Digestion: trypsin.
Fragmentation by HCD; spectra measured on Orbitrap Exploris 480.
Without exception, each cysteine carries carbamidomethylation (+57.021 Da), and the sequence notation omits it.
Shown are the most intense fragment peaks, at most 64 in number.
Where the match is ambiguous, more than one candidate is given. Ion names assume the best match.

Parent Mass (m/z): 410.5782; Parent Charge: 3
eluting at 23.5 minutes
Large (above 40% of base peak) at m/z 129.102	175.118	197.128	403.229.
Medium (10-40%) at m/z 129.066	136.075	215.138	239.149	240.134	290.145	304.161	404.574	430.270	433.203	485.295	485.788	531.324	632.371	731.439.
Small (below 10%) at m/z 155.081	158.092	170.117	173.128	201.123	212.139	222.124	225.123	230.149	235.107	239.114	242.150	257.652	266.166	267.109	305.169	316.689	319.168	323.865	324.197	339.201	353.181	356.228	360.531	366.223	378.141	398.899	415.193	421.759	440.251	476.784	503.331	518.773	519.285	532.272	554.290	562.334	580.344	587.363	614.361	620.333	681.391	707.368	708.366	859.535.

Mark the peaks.
  158.092 y1-NH3
  173.128 VT-CO internal
  175.118 y1
  201.123 VT internal
  212.139 TK-H2O internal
  215.138 a2
  225.123 b2-H2O
  230.149 TK internal
  242.150 IQ internal
  257.652 y4-NH3++
  266.166 y4++
  290.145 y2
  316.689 y5++
  353.181 b3-H2O
  356.228 QKV internal
  366.223 y6++
  403.229 y3
  404.574 precursor-H2O+++
  421.759 y7-NH3++
  430.270 y7++
  485.295 y8-H2O++
  485.788 y8-NH3++
  531.324 y4
  580.344 b5-H2O
  614.361 y5-H2O
  632.371 y5
  681.391 b6-H2O
  731.439 y6
  859.535 y7

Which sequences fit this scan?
{"EIQKVTKLDR": "99%"}

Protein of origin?
Cytoplasmic dynein 1 heavy chain 1 (DYNC1H1, Q14204, Homo sapiens), residues 255 to 264.